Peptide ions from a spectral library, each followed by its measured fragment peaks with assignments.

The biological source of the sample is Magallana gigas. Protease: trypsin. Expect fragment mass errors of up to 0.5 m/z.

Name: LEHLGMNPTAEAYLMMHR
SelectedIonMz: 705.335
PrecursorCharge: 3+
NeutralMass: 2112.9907
MZ: [380.32,443.31,475.33,476.30,493.37,520.32,521.36,573.35,574.31,591.53,612.88,618.98,624.97,625.69,632.76,639.86,647.36,648.37,649.41,660.59,661.59,670.65,672.78,678.78,679.44,684.30,685.42,686.50,687.50,688.44,689.51,690.35,692.28,693.73,694.46,696.08,697.01,717.52,745.44,747.15,749.16,750.06,761.67,762.57,783.67,795.11,811.65,812.40,813.01,817.43,818.43,819.55,842.26,849.44,850.39,868.23,869.19,913.49,916.48,917.50,918.56,921.49,936.70,988.56]
i: [9,7,11,10,11,7,6,7,15,7,8,9,100,9,12,6,8,19,10,11,9,7,8,9,34,10,8,14,32,18,6,8,6,23,9,47,24,7,15,6,13,6,9,8,7,15,66,13,8,10,18,7,6,14,15,41,16,6,6,8,5,8,9,6]
annotation: ["b3","y3","b4-H2O",null,"b4",null,null,null,"y4",null,null,null,"y16+++",null,"b12++",null,null,null,null,"y11++",null,null,null,null,null,null,null,null,"y5","y5 isotope",null,null,null,null,null,null,null,"y12++",null,null,null,null,null,null,null,null,"y14++",null,null,null,null,null,null,null,"y6","y15++",null,null,null,null,null,"y7","y16++",null]
Confidence in the match: 99%

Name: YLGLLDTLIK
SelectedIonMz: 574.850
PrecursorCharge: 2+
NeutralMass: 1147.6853
MZ: [249.14,250.25,277.18,334.22,412.48,419.26,427.95,447.25,448.25,461.24,474.34,493.31,511.34,513.17,515.19,517.38,525.55,529.23,530.31,531.19,532.20,538.15,539.24,540.28,543.29,545.40,546.18,547.13,548.16,551.44,552.43,553.54,556.22,557.22,558.18,558.94,560.26,561.36,562.53,563.34,565.55,566.34,589.36,590.34,632.15,659.70,660.60,669.34,697.53,698.89,702.43,703.39,709.57,719.09,723.93,726.19,747.15,748.08,769.79,815.52,872.51,873.48,881.35,1002.47]
i: [28,4,21,10,4,12,3,11,3,5,5,3,4,5,3,5,3,4,6,4,5,3,14,3,4,4,3,6,4,4,7,5,21,36,7,5,14,5,8,5,35,18,13,5,3,3,9,9,4,7,39,11,4,6,4,3,12,5,4,7,100,29,5,5]
annotation: ["a2",null,"b2","b3",null,"a4",null,"b4","b4 isotope",null,"y4",null,null,null,null,null,null,null,null,null,null,null,null,null,null,null,null,null,null,null,null,null,null,null,null,null,"b5","b5 isotope",null,null,"p-H2O++",null,"y5","y5 isotope",null,null,null,null,null,null,"y6","y6 isotope",null,null,null,null,null,null,null,"y7","y8","y8 isotope",null,null]
Confidence in the match: 99%

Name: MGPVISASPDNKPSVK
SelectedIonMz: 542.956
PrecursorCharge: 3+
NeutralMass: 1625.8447
MZ: [189.09,272.20,285.24,292.25,336.82,357.21,369.39,385.27,398.33,403.41,421.23,440.84,442.95,470.18,474.54,475.20,480.49,481.99,486.03,486.86,489.28,493.93,498.19,499.36,504.90,508.64,509.35,511.06,521.63,522.42,525.04,526.24,527.26,530.59,531.38,532.37,533.45,534.38,555.68,565.44,566.30,588.30,604.67,609.35,611.37,612.42,620.51,622.03,622.92,630.58,651.30,652.18,660.37,662.28,669.44,670.75,671.61,679.41,689.44,720.08,720.99,748.61,749.60,802.43]
i: [1,4,1,2,1,2,1,2,1,1,1,18,2,1,1,3,100,3,2,2,2,2,5,4,2,1,2,16,4,2,3,2,10,5,3,1,3,3,2,19,2,2,2,2,1,2,4,23,4,2,4,2,11,1,5,1,3,6,3,25,7,63,16,4]
annotation: [null,null,null,null,null,null,null,"b4",null,null,null,null,"y8++",null,null,null,"y14+++",null,null,null,null,null,"b5",null,null,null,null,null,null,null,null,null,null,null,null,null,null,null,null,"y11++",null,null,null,null,null,null,null,"y12++",null,null,null,null,null,null,null,null,"y13++",null,null,"y14++",null,"y15++",null,null]
Confidence in the match: 99%

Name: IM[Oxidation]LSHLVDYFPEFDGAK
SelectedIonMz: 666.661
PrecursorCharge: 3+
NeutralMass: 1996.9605
MZ: [356.41,382.40,383.30,405.80,455.69,456.42,463.46,530.68,531.49,537.20,538.27,544.89,550.10,561.61,562.47,595.57,600.46,604.55,605.40,609.58,610.30,618.53,619.45,627.23,638.61,640.70,645.60,648.42,649.53,654.56,655.35,657.61,658.38,659.06,721.04,741.09,745.55,763.36,764.40,765.37,778.67,798.19,810.73,811.51,812.71,813.46,814.65,856.65,869.74,872.05,875.60,891.65,900.54,901.51,910.44,911.45,925.55,926.55,1073.49,1088.49,1089.59,1235.70,1236.56,1237.59]
i: [2,13,1,1,2,2,3,3,3,2,1,6,2,2,2,2,2,12,2,3,2,12,2,1,2,1,2,2,5,2,4,3,2,2,2,3,2,35,15,3,5,1,2,2,2,1,7,1,4,4,9,2,100,6,3,1,2,2,1,4,4,4,3,1]
annotation: [null,"y7++",null,null,"y8++",null,"b8++",null,null,null,null,"b9++",null,null,null,null,null,null,null,null,null,"b10++",null,null,null,null,null,null,null,null,null,null,null,null,null,null,null,"y7","y7 isotope",null,null,null,null,null,null,null,null,null,"y15++",null,null,null,null,null,"y8","y8 isotope",null,"b16++",null,"b9","b9 isotope","b10","b10 isotope",null]
Confidence in the match: 99%

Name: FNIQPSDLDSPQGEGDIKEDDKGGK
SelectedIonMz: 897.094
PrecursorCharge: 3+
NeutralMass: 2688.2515
MZ: [262.23,375.31,486.29,503.16,504.39,674.65,729.65,730.43,750.68,766.80,767.67,769.48,772.48,787.14,789.33,792.13,799.28,810.07,813.89,830.72,831.45,844.65,848.28,853.61,860.72,863.39,866.67,870.25,876.69,878.33,879.60,880.57,885.78,886.57,888.20,889.26,927.52,928.80,944.67,945.66,964.76,989.64,1002.23,1030.50,1045.63,1077.10,1085.11,1086.06,1094.20,1095.05,1138.12,1140.74,1149.34,1150.22,1151.17,1156.76,1157.86,1158.52,1200.65,1206.50,1214.74,1215.58,1277.66,1659.79]
i: [3,5,3,5,2,2,2,2,2,9,2,2,2,5,2,2,2,3,2,6,3,2,2,2,2,2,2,2,3,2,8,2,5,2,5,3,2,2,6,3,2,2,2,3,2,2,7,7,100,42,2,2,9,10,2,2,4,3,2,2,9,3,4,2]
annotation: ["b2","b3",null,"b4",null,null,null,"y7-H2O",null,"y22-H2O+++ or y22-NH3+++",null,null,null,"y15++",null,null,null,null,null,"y16++",null,null,null,null,null,null,null,null,"y8",null,null,null,null,null,"y17++",null,null,null,"y18++",null,null,null,"y19++","b9","y20++",null,null,null,"y21++",null,null,null,"y22-H2O++",null,null,null,null,null,null,null,"b11 or y23++",null,null,"y16"]
Confidence in the match: 99%

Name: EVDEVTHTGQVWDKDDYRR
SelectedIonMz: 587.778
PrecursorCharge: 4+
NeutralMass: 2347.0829
MZ: [247.73,292.18,305.32,426.95,455.12,496.35,518.71,525.32,526.39,530.61,531.25,543.50,552.63,553.34,554.28,555.49,556.39,559.37,560.44,561.69,565.99,566.65,567.29,569.35,570.30,571.25,574.62,575.57,576.39,577.33,578.21,579.05,593.27,620.60,626.13,626.87,635.26,648.57,654.91,660.24,661.19,663.17,669.30,691.29,702.73,707.45,708.09,716.06,736.33,736.97,742.79,744.07,748.40,750.51,751.46,769.99,773.39,774.01,829.63,861.56,919.06,919.83,920.45,928.49]
i: [65,4,7,9,6,4,9,5,6,8,8,5,5,4,4,5,5,7,5,7,5,7,8,8,9,4,4,10,6,13,7,42,8,5,26,12,4,7,7,6,5,5,7,5,13,37,10,6,14,6,11,4,4,7,5,5,7,8,5,9,100,19,4,5]
annotation: ["y3++",null,null,"y6++",null,null,null,null,null,null,null,null,null,null,null,null,null,null,null,null,null,null,null,null,null,null,null,null,null,"y8++",null,null,null,null,"y15+++","y9++",null,null,null,null,null,null,null,null,null,"y17+++",null,null,null,null,null,null,null,null,null,"y12++",null,null,null,"b15-H2O++","b16-H2O++",null,null,null]
Confidence in the match: 99%